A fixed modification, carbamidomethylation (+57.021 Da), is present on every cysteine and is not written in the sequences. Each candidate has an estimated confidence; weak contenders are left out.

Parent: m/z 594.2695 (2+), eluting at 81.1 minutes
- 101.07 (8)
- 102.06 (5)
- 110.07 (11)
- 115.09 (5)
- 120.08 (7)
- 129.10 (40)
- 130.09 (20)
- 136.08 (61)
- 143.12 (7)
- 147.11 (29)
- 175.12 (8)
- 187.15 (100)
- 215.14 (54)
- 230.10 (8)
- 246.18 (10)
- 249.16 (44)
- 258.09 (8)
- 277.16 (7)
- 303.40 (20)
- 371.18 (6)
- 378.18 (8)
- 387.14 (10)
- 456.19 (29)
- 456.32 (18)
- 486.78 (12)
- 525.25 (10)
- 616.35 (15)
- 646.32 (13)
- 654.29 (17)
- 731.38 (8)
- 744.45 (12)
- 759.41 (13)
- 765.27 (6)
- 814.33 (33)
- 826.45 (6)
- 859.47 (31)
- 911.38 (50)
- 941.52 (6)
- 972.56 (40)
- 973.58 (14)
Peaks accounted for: E immonium (102.06), F immonium (120.08), y1-H2O (129.10), y1-NH3 (130.09), Y immonium (136.08), y1 (147.11), a2 (249.16), b2 (277.16), y3 (378.18), internal PCE (387.14), y7 2+ (456.19), y4 (525.25), y5 (654.29), internal PCEFCA (765.27), y6 (814.33), y7 (911.38)
Proposed peptide: LYPCEFCAK
Conf.: confident, 99%
Molecular formula: C53H78N12O15S2
Precursor mass error: +7.9 ppm
Explained intensity: 46%
From protein: Sulfhydryl oxidase (Alr, C0PVB3)
Protein's organism: Drosophila melanogaster
Neutral mass: 1186.524 Da
Probable second peptide in the scan: TLLDKCPLVK (2+), giving b2 (215.14), y2 (246.18), y4 (456.32), y5 (616.35), b6 (731.38), y6 (744.45), y7 (859.47), b8 (941.52), y8 (972.56)

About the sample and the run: Material from Drosophila melanogaster was analysed. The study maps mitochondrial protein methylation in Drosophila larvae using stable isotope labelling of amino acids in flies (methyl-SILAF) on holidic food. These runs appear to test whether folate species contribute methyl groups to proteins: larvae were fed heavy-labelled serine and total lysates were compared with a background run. Protein digestion was performed with trypsin. How were the ions fragmented? By HCD.